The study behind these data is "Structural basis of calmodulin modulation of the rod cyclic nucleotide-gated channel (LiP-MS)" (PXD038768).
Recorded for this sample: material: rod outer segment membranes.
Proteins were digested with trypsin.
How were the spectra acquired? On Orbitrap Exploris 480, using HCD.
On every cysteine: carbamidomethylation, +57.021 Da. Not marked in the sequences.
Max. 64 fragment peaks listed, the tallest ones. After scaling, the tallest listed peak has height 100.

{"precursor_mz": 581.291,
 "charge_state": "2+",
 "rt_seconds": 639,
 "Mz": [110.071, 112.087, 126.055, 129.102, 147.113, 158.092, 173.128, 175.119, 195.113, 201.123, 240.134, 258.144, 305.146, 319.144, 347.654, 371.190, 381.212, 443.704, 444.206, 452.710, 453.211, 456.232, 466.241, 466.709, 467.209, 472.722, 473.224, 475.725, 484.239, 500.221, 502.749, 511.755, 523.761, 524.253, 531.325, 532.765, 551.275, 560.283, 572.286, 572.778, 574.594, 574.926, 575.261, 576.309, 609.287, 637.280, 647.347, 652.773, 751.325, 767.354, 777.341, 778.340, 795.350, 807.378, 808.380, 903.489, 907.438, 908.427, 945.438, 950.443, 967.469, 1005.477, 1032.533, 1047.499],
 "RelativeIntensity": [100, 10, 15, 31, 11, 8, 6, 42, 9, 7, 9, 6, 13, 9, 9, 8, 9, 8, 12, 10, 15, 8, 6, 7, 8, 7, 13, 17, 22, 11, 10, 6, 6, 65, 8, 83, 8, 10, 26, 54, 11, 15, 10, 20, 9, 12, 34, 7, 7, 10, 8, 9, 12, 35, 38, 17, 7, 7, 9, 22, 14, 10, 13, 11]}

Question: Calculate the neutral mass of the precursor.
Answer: 1160.567 Da, from (m/z − 1.00728) × 2.

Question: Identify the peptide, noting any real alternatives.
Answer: PPPEREGHSR
P(correct): 99%

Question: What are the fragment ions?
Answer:
175.119 y1
456.232 y4
371.190 y6++
967.469 y8
484.239 y8++
532.765 y9++
195.113 b2
158.092 y1-NH3
950.443 y8-NH3
475.725 y8-NH3++
1047.499 y9-NH3
523.761 y9-H2O++
524.253 y9-NH3++
560.283 b5-NH3
572.286 prec-H2O++
572.778 prec-NH3++
110.071 imm. H
112.087 imm. R-NH3

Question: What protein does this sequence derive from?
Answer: Retinal-specific phospholipid-transporting ATPase ABCA4 (ABCA4, F1MWM0), residues 1332 to 1341.

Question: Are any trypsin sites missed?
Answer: Yes, 1; the enzyme did not cut after R5.